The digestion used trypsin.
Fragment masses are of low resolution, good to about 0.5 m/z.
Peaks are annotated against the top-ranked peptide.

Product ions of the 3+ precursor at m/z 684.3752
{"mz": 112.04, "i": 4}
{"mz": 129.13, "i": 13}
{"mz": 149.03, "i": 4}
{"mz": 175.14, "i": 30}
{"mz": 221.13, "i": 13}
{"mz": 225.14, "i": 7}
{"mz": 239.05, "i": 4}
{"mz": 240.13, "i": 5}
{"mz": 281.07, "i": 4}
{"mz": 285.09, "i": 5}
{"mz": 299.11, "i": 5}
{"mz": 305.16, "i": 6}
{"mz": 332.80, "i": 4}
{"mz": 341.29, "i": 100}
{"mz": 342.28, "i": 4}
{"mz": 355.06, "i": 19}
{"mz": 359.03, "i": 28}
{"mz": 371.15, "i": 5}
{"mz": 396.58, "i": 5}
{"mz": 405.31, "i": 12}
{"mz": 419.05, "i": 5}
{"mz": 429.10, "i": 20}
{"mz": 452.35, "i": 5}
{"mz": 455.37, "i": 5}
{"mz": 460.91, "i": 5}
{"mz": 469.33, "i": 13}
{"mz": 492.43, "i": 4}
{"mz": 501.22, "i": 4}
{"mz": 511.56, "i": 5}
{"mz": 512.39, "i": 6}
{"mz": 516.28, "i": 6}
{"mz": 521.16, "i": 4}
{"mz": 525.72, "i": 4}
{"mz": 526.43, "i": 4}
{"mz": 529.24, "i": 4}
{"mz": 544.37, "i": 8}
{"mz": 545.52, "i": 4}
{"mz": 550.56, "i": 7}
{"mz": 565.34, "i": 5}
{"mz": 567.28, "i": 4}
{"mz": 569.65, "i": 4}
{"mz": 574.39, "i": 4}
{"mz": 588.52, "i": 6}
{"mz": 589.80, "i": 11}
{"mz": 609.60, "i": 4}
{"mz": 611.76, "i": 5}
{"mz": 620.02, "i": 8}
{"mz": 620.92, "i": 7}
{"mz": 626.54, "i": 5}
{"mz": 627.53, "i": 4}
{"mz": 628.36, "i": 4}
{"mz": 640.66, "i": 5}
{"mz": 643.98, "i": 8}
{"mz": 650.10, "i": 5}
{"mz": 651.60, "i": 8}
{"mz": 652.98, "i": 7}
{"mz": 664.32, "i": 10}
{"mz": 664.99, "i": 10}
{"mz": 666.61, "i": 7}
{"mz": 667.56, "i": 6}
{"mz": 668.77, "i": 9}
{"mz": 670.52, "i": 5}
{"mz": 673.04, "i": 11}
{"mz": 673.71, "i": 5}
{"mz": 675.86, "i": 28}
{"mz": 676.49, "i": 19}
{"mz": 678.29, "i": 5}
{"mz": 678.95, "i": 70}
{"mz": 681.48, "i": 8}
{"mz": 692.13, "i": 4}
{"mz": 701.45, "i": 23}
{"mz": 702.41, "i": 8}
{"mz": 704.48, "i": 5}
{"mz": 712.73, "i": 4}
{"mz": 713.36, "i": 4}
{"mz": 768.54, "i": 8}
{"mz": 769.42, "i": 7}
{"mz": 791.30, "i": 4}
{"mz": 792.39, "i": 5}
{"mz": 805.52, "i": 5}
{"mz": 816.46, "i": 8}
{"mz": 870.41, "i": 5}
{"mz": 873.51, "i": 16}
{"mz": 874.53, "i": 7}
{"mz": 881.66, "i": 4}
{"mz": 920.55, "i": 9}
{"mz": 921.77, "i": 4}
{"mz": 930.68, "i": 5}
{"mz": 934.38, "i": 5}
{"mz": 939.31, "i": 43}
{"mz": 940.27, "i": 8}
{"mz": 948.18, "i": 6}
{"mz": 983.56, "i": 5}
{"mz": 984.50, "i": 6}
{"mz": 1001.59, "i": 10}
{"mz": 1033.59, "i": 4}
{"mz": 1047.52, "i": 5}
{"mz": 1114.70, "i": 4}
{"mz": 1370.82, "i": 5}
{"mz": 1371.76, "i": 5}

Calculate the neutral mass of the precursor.
2050.104 Da, i.e. (m/z − 1.00728) × 3.

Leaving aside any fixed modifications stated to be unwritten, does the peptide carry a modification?
No, none to report.

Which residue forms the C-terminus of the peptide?
R, arginine.

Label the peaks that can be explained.
- y1, 175.14
- y4, 516.28
- y6, 701.45
- y7, 816.46
- y8, 873.51
- y9, 1001.59
- y10, 1114.70
- y12, 1370.82
- y16(2+), 948.18
- b4, 469.33
- b6, 681.48
- b6(2+), 341.29
- b7(2+), 405.31
- b10(2+), 589.80
- b12(2+), 675.86
- b13(2+), 704.48
- b14(2+), 768.54
- b16(2+), 881.66
- b17(2+), 939.31
- y9-H2O, 983.56
- b6-NH3, 664.32
- b8-NH3, 920.55
- b9-NH3, 1033.59
- a2, 129.13
- y6 iso1, 702.41
- y8 iso1, 874.53
- y12 iso1, 1371.76

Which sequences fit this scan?
VGRRPDQQLQGDGKLIDR - near certain

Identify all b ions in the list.
b4, b6, b7, b10, b12, b13, b14, b16 and b17.

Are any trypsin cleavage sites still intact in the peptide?
Yes, 2: after R3 and K14.

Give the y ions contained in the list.
y1, y4, y6, y7, y8, y9, y10, y12 and y16.